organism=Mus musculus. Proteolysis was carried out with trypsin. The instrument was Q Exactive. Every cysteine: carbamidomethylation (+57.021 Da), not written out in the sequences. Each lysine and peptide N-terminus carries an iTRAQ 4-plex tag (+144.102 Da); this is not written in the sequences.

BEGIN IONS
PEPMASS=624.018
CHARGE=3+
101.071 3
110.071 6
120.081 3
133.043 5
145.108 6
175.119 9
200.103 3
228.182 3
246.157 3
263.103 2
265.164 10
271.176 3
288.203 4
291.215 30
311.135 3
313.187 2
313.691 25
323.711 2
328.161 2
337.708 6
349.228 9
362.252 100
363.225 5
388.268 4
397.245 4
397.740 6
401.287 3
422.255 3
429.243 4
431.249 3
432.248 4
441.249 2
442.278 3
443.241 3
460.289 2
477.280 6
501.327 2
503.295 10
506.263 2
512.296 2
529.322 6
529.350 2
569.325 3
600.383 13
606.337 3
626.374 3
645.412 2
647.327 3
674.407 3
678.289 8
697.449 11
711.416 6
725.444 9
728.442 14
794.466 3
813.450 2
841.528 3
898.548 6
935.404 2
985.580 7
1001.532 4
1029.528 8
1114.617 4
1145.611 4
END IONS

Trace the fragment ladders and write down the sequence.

The precursor, m/z 624.018 with charge state 3+, has neutral mass 1869.032 Da.

y series, read from the C-terminus, beginning at water plus a proton (19.018):
y1 175.119: +156.101 = R
y2 288.203: +113.084 = L/I
y3 401.287: +113.084 = L/I
y4 529.350: +128.063 = Q
y5 600.383: +71.033 = A
y6 728.442: +128.059 = Q
y7 841.528: +113.086 = L/I
y8 898.548: +57.020 = G
y9 985.580: +87.032 = S
y10 1145.611: +160.031 = C(+57.02)
Gap between the last y ion and the whole peptide (MH+): 724.43 = a stretch of undetermined residues

Series: b; read from: N-terminus; start: a proton (1.007):
b(n) 529.322: +528.315 = a stretch of undetermined residues
b(n) 626.374: +97.052 = P
b(n) 725.444: +99.070 = V
b(n) 1029.528: +304.084 = a stretch of undetermined residues

Sequence with mass gaps: (528.315 Da)PVCSGLQAQLLR. Read L as L or I.

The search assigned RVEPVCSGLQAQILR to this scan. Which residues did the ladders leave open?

528.315: [+144.1021]-RVE, 528.314 by calculation
Its calculated mass is 1869.038 Da, and the precursor gives 1869.032.

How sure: almost certain
Peaks accounted for:
y1 175.119
y2 288.203
y3 401.287
y4 529.350
y5 600.383
y6 728.442
y7 841.528
y8 898.548
y9 985.580
y10 1145.611
b3 529.322
b3 2+ 265.164
b4 626.374
b4 2+ 313.691
b5 725.444
b5 2+ 363.225
b6 2+ 443.241
b8 1029.528
y2-NH3 271.176
y6-NH3 711.416
b3-NH3 512.296
b8-H2O 2+ 506.263
a3 501.327
a5 697.449
a8 1001.532
int(LQA) 313.187
int(QAQ) 328.161
int(LQAQ) 441.249
immonium Q 101.071
immonium C(cam) 133.043
cleaved tag 145.108